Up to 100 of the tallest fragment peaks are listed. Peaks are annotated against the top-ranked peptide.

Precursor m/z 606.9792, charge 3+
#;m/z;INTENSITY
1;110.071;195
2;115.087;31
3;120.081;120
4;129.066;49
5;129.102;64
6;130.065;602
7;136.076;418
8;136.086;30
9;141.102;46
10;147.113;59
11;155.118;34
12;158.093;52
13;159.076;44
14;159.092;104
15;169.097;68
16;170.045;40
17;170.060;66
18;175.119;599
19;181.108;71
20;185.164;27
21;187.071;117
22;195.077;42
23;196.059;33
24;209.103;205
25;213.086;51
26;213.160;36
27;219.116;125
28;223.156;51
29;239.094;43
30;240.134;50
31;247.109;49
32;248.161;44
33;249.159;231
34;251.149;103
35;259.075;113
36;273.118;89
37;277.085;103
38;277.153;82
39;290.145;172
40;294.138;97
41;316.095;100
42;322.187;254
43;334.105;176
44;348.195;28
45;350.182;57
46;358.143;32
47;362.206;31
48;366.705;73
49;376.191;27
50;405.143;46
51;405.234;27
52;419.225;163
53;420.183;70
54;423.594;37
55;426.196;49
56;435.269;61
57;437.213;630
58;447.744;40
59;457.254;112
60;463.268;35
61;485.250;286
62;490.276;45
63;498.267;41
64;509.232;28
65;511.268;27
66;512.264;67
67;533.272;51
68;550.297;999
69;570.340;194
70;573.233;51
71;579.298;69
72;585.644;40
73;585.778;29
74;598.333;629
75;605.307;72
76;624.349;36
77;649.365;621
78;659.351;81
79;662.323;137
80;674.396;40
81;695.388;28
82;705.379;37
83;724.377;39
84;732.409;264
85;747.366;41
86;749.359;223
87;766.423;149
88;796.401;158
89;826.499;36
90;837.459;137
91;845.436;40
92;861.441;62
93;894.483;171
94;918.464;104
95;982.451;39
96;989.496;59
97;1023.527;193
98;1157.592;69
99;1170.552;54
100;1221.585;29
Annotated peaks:
* 175.119 = y1
* 290.145 = y2
* 437.213 = y3
* 550.297 = y4
* 649.365 = y5
* 796.401 = y6
* 1221.585 = y11
* 277.153 = b2
* 485.250 = b4
* 598.333 = b5
* 695.388 = b6
* 766.423 = b7
* 837.459 = b8
* 894.483 = b9
* 447.744 = b9^2+
* 1023.527 = b10
* 512.264 = b10^2+
* 1170.552 = b11
* 585.778 = b11^2+
* 158.093 = y1-NH3
* 273.118 = y2-NH3
* 420.183 = y3-NH3
* 533.272 = y4-NH3
* 861.441 = y7-CH4SO
* 918.464 = y8-CH4SO
* 989.496 = y9-CH4SO
* 1157.592 = y11-CH4SO
* 249.159 = a2
* 457.254 = a4
* 570.340 = a5
* 585.644 = prec-CH4SO^3+
* 129.066 = int. AG
* 141.102 = int. PA-CO
* 159.076 = int. GE-CO
* 169.097 = int. PA
* 181.108 = int. AH-CO
* 185.164 = int. VL-CO
* 187.071 = int. GE
* 209.103 = int. AH
* 213.160 = int. VL
* 219.116 = int. M[+15.9949]V-CO
* 223.156 = int. HL-CO
* 240.134 = int. PAA
* 247.109 = int. M[+15.9949]V
* 251.149 = int. HL
* 259.075 = int. EM[+15.9949]-H2O
* 277.085 = int. EM[+15.9949]
* 316.095 = int. GEM[+15.9949]-H2O
* 322.187 = int. IAH
* 334.105 = int. GEM[+15.9949]
* 405.143 = int. AGEM[+15.9949]
* 426.196 = int. PAAGE
* 435.269 = int. IAHL
* 573.233 = int. PAAGEM[+15.9949]
* 110.071 = Imm-H
* 120.081 = Imm-F
* 136.076 = Imm-Y
Top hit: YIAHLPAAGEM[+15.9949]VLFDR
Confidence: 99%
Other candidates: none
PTMs: oxidation on M11
Calculated mass: 1817.9134 Da
Precursor neutral mass: 1817.916 Da
Order not shown by the fragments: Y1-I2, A3-H4

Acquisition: Digestion: trypsin. For these measurements the instrument was Q Exactive and fragmentation was done by HCD.